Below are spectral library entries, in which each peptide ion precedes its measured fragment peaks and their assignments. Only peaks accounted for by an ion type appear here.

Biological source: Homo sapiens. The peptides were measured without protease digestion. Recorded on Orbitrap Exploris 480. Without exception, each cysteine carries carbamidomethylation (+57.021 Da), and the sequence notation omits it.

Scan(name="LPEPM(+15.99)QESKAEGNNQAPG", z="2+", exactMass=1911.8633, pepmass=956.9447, ms2=[(173.092,516,"y2"),(183.149,66,"a2"),(211.144,89,"b2"),(227.103,44,"internal-PE"),(243.110,37,"internal-NQ"),(244.130,181,"y3"),(245.097,38,"internal-PM(+15.99)"),(314.146,60,"internal-NQA"),(340.187,207,"b3"),(584.278,36,"b5"),(657.291,59,"y7"),(712.333,62,"b6"),(714.320,43,"b13^2"),(762.838,65,"b14-NH3^2"),(771.347,78,"b14^2"),(778.831,40,"y15-NH3^2"),(787.352,248,"y15^2"),(813.378,48,"a7"),(826.873,183,"b15-NH3^2"),(835.381,207,"b15^2"),(841.376,122,"b7"),(861.894,244,"b16-H2O^2"),(862.387,644,"b16-NH3^2"),(870.898,1000,"b16^2"),(900.408,119,"y17^2"),(924.941,271,"parent-CH4SO^2"),(928.408,86,"b8"),(947.927,82,"parent-H2O^2"),(948.424,280,"parent-NH3^2"),(1056.509,60,"b9"),(1072.501,50,"y11"),(1127.544,57,"b10"),(1256.583,116,"b11"),(1313.589,39,"b12"),(1427.660,44,"b13"),(1541.683,37,"b14"),(1669.757,44,"b15"),(1740.801,60,"b16"),(1741.799,70,"b16 isotope")])
Certainty: 0.99

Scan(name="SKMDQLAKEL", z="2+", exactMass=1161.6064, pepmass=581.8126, ms2=[(101.071,125,"immonium Q"),(102.055,301,"immonium E"),(132.102,238,"y1"),(198.124,157,"b2-H2O"),(199.108,78,"b2-NH3"),(216.135,759,"b2"),(243.134,812,"y2-H2O"),(329.164,121,"b3-H2O"),(347.175,198,"b3"),(357.177,80,"internal-DQL"),(389.240,430,"y3"),(428.216,92,"internal-DQLA"),(442.268,91,"y4-H2O"),(460.283,276,"y4"),(462.201,218,"b4"),(488.215,95,"internal-MDQL"),(507.258,231,"b9-H2O^2"),(516.264,865,"b9^2"),(529.782,150,"y9-NH3^2"),(538.294,187,"y9^2"),(572.809,324,"parent-H2O^2"),(590.263,94,"b5"),(675.349,79,"a6"),(684.396,106,"y6-NH3"),(701.426,167,"y6"),(703.349,307,"b6"),(746.385,94,"a7"),(756.366,97,"b7-H2O"),(757.356,140,"b7-NH3"),(774.382,665,"b7"),(902.480,488,"b8"),(929.472,85,"y8-H2O"),(947.488,1000,"y8"),(1031.514,91,"b9")])
Certainty: 0.99

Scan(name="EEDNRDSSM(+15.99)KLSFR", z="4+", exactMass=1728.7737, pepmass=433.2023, ms2=[(102.055,358,"a1"),(175.119,180,"y1"),(241.082,582,"b2-H2O"),(399.213,131,"y6^2"),(409.221,788,"y3"),(428.948,126,"parent-NH3^4"),(442.735,205,"y7^2"),(452.895,570,"y11^3"),(454.253,116,"y8-CH4SO^2"),(486.247,140,"y8^2"),(486.747,141,"y8^2 isotope"),(491.238,1000,"y12^3"),(522.306,625,"y4"),(534.249,189,"y13^3"),(543.763,161,"y9^2"),(650.402,227,"y5")])
Certainty: 0.99